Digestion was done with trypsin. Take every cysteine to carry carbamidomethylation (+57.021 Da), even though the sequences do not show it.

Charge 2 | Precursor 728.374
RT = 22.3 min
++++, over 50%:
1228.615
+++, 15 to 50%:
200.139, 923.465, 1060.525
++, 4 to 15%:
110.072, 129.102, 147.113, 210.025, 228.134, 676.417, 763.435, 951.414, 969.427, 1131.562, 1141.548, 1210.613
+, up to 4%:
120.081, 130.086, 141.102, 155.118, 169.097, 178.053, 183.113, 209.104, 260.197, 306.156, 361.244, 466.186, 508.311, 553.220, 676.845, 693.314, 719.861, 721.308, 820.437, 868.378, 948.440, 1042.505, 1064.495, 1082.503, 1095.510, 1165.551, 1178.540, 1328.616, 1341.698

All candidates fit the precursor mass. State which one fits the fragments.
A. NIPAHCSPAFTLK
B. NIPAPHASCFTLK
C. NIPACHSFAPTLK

Option: A; peptide: NIPAHCSPAFTLK. b and y ions matched: 14 for A, 11 for B and 11 for C.

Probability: 0.99
Matched peaks: 110.072 (imm H), 120.081 (imm F), 129.102 (y1-H2O), 130.086 (y1-NH3), 141.102 (int(PA-CO)), 147.113 (y1), 169.097 (int(PA)), 200.139 (a2), 209.104 (int(AH)), 228.134 (b2), 260.197 (y2), 306.156 (int(PAH)), 361.244 (y3), 466.186 (int(PAHC)), 508.311 (y4), 553.220 (int(PAHCS)), 693.314 (b6), 719.861 (p-NH3²⁺), 763.435 (y7), 923.465 (y8), 948.440 (b9), 1042.505 (y9-H2O), 1060.525 (y9), 1095.510 (b10), 1131.562 (y10), 1178.540 (b11-H2O), 1210.613 (y11-H2O), 1228.615 (y11), 1341.698 (y12)